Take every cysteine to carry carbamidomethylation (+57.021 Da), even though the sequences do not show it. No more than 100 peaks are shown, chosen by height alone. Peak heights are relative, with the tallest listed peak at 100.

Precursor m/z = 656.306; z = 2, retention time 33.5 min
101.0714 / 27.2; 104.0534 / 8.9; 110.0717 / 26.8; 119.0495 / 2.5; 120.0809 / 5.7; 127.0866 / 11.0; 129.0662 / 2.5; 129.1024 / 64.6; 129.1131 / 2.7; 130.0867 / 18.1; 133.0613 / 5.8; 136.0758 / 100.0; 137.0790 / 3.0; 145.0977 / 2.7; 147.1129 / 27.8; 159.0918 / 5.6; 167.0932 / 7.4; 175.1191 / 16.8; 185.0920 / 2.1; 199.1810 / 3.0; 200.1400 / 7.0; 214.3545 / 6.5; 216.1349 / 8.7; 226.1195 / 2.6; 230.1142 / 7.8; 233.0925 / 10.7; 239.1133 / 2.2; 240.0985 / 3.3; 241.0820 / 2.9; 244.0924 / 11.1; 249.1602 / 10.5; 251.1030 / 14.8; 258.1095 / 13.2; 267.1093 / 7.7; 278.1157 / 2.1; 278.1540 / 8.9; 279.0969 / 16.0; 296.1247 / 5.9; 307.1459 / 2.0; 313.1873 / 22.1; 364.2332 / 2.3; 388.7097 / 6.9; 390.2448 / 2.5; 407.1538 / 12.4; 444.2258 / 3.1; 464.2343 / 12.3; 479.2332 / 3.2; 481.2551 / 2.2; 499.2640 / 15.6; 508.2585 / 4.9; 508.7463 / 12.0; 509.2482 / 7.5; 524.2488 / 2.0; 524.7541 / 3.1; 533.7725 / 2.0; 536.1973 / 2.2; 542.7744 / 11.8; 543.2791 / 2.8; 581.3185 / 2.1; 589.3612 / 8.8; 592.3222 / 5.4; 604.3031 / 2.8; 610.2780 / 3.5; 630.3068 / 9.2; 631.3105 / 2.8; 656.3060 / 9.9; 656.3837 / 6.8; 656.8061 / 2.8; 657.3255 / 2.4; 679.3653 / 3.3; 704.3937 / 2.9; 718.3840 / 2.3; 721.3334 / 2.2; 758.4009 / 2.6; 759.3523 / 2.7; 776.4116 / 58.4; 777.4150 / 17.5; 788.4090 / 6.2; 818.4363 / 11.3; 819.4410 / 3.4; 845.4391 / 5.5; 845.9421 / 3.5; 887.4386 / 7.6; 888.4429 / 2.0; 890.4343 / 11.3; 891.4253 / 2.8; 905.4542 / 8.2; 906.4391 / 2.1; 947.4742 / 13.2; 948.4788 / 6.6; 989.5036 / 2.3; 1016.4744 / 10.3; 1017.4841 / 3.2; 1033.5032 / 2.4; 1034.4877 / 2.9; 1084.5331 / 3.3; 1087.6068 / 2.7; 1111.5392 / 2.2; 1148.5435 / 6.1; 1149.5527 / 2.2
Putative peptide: YDQEPSKWMK [secure]
Chemical formula: C59H86N14O18S
Backbone bonds with an ion: 9 of 9
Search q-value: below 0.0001
Source protein: Actin-related protein 3 (DPMN_061012, A0A9D4C722)
Location: 245-254
Annotation: 101.0714 imm. Q, 104.0534 imm. M, 129.1024 y1-H2O, 130.0867 y1-NH3, 136.0758 imm. Y, 137.0790 imm. Y isotope, 147.1129 y1, 159.0918 imm. W, 185.0920 int. PS, 216.1349 int. SK, 230.1142 int. QE-CO, 240.0985 int. QE-H2O, 244.0924 int. DQ, 251.1030 a2, 258.1095 int. QE, 278.1540 y2, 279.0969 b2, 313.1873 int. PSK, 388.7097 y6 2+, 407.1538 b3, 444.2258 y7-H2O 2+, 464.2343 y3, 499.2640 int. PSKW, 508.2585 y8-H2O 2+, 508.7463 y8-NH3 2+, 509.2482 y8-NH3 2+ isotope, 536.1973 b4, 592.3222 y4, 630.3068 int. PSKWM, 631.3105 int. PSKWM isotope, 656.3060 parent 2+, 656.8061 parent 2+ isotope, 679.3653 y5, 758.4009 y6-H2O, 776.4116 y6, 777.4150 y6 isotope, 887.4386 y7-H2O, 888.4429 y7-H2O isotope, 905.4542 y7, 1016.4744 y8-NH3, 1017.4841 y8-NH3 isotope, 1033.5032 y8, 1148.5435 y9, 1149.5527 y9 isotope

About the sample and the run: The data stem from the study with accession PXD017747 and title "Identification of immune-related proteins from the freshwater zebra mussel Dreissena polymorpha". Organism: Dreissena polymorpha. Protease for the digest: trypsin. The spectra were recorded on Q Exactive HF.